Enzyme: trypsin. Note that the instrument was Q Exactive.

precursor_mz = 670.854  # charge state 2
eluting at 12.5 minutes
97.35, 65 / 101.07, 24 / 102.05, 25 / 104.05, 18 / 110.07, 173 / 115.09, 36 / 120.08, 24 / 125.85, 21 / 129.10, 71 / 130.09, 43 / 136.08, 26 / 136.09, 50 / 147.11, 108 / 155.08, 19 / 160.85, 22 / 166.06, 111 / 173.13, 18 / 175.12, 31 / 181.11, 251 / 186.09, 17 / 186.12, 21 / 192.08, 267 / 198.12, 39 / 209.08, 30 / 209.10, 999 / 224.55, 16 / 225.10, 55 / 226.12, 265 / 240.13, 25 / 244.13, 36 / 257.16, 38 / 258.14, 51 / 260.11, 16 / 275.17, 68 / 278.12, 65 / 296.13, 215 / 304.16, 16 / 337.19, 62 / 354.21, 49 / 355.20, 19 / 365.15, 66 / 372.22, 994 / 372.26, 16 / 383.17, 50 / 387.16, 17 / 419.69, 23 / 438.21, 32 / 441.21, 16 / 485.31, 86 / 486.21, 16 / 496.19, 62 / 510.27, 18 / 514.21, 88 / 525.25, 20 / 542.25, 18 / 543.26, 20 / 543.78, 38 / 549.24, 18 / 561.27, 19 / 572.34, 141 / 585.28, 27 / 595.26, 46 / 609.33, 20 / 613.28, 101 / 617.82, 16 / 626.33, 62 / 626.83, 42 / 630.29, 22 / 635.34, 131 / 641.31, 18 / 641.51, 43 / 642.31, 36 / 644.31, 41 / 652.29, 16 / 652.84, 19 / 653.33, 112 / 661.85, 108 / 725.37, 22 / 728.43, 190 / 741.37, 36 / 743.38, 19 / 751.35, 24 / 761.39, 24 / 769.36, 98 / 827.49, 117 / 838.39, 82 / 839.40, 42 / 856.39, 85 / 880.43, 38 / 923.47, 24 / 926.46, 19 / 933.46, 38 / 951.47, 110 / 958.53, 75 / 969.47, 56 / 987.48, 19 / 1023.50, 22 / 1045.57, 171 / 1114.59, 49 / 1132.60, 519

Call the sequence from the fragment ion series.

For the precursor at m/z 670.854 in charge state 2+, the neutral mass is 1339.693 Da.

y series, reading in from the C-terminus, initial value water plus a proton (19.018):
y1 147.11: +128.09 = K
y2 275.17: +128.06 = Q
y3 372.22: +97.05 = P
y4 485.31: +113.09 = L/I
y5 572.34: +87.03 = S
y 728.43: +156.09 = possibly R, or G + V
y 827.49: +99.06 = V
y 958.53: +131.04 = M
y 1045.57: +87.04 = S
y 1132.60: +87.03 = S
From: last y ion; to: whole peptide (MH+); difference: 208.10 = possibly A + H

b series, read from the N-terminus, starting from a proton (1.007):
b2 209.10: +208.09 = possibly A + H
b3 296.13: +87.03 = S
b4 383.17: +87.04 = S
b5 514.21: +131.04 = M
b6 613.28: +99.07 = V
b8 769.36: +156.08 = possibly G + V
b9 856.39: +87.03 = S
b10 969.47: +113.08 = L/I
Beyond the last b ion, up to the whole peptide (MH+, less water): 353.22 = an unassigned stretch

Together the steps give (208.09 Da)SSMV(156.08 Da)SLPQK, with each open stretch written as its mass. Mass does not tell L from I, so L stands for either.

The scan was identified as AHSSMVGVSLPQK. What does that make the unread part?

208.09: AH, 208.096 by calculation
156.08: GV, 156.090 by calculation
The whole peptide comes to 1339.692 Da, against 1339.693 measured.

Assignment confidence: firm
Marked peaks: 147.11 -> y1; 275.17 -> y2; 372.22 -> y3; 485.31 -> y4; 572.34 -> y5; 728.43 -> y7; 827.49 -> y8; 958.53 -> y9; 1045.57 -> y10; 1132.60 -> y11; 635.34 -> y12(2+); 209.10 -> b2; 296.13 -> b3; 383.17 -> b4; 514.21 -> b5; 613.28 -> b6; 769.36 -> b8; 856.39 -> b9; 969.47 -> b10; 129.10 -> y1-18; 130.09 -> y1-17; 257.16 -> y2-18; 258.14 -> y2-17; 354.21 -> y3-18; 355.20 -> y3-17; 1114.59 -> y11-18; 278.12 -> b3-18; 365.15 -> b4-18; 496.19 -> b5-18; 595.26 -> b6-18; 652.29 -> b7-18; 751.35 -> b8-18; 838.39 -> b9-18; 419.69 -> b9-18(2+); 951.47 -> b10-18; 181.11 -> a2; 486.21 -> a5; 585.28 -> a6; 741.37 -> a8; 661.85 -> precursor-18(2+); 198.12 -> internal-PQ-28; 225.10 -> internal-HS; 226.12 -> internal-PQ; 244.13 -> internal-GVS; 101.07 -> immonium Q; 104.05 -> immonium M; 110.07 -> immonium H